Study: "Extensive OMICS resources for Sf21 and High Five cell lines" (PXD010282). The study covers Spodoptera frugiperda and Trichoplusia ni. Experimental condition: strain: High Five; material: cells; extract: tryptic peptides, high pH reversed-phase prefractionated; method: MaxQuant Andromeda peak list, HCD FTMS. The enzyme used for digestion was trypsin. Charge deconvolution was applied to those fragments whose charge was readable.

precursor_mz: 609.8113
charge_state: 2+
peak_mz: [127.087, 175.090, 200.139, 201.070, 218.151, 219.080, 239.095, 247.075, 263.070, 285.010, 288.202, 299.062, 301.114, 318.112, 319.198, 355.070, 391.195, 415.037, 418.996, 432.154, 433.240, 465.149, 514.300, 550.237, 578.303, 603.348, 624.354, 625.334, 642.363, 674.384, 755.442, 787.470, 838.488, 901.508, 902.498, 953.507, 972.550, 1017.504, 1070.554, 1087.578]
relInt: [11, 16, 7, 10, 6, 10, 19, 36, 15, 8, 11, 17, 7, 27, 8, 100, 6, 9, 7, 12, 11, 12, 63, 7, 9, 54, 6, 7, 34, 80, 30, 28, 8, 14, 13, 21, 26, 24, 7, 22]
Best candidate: MDANLAGLNTAK
Posterior probability: 99%
Other possibilities: none close
Mods: none | Elemental formula: C50H87N15O18S | Mass error: +0.5 ppm | Bond coverage: 9 of 11 | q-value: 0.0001 | Measured neutral mass: 1217.608 Da | Residues the ladder does not order: G7-L8, A11-K12
Matched peaks: 200.139 is y2-H2O+; 218.151 is y2+; 219.080 is a2+; 247.075 is b2+; 301.114 is int. DAN; 318.112 is b3+; 319.198 is y3+; 432.154 is b4+; 433.240 is y4+; 603.348 is y6+; 674.384 is y7+; 787.470 is y8+; 901.508 is y9+; 972.550 is y10+; 1070.554 is y11-NH3+; 1087.578 is y11+